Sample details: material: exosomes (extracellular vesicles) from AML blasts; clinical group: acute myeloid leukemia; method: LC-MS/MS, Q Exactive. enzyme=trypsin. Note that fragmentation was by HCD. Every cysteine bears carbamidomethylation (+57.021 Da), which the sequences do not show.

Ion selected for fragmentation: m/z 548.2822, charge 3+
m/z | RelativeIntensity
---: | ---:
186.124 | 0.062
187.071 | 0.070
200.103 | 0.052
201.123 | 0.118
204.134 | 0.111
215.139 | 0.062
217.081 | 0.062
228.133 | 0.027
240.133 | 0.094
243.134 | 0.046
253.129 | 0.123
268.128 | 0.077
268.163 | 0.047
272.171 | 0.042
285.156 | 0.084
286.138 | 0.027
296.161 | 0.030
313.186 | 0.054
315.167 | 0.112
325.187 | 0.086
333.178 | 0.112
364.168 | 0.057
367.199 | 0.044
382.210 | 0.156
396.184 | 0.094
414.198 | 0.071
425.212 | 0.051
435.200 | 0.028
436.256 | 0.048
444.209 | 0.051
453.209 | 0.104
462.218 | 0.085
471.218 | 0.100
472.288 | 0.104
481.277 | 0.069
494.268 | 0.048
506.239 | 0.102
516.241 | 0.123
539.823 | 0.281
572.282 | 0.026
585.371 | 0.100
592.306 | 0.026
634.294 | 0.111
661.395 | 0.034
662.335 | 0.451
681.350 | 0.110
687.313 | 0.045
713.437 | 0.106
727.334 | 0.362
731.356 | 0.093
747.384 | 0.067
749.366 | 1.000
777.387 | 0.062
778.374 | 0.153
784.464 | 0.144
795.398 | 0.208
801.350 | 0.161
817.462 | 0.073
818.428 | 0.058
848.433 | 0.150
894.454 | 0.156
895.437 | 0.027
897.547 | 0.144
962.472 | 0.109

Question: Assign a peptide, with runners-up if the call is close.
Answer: EGVQGPLNVSLSEEGK
Match probability: 99%

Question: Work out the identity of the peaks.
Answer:
186.124 y2-H2O
187.071 b2
201.123 int(SL)
204.134 y2
217.081 int(SE)
228.133 int(VQ)
268.128 b3-H2O
268.163 int(GPL)
285.156 int(GVQ)
286.138 b3
315.167 y3-H2O
325.187 int(PLN)
333.178 y3
382.210 int(VQGP)
396.184 b4-H2O
414.198 b4
444.209 y4-H2O
453.209 b5-H2O
462.218 y4
471.218 b5
662.335 y6
681.350 b7
731.356 y7-H2O
749.366 y7
777.387 b8-H2O
778.374 b8-NH3
795.398 b8
848.433 y8
894.454 b9
962.472 y9

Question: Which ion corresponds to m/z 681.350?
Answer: That's b7 at m/z 681.350, in other words the first 7 residues (EGVQGPL), charge 1+.

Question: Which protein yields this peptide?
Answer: Nucleoprotein TPR (TPR, P12270), residues 1176 to 1191.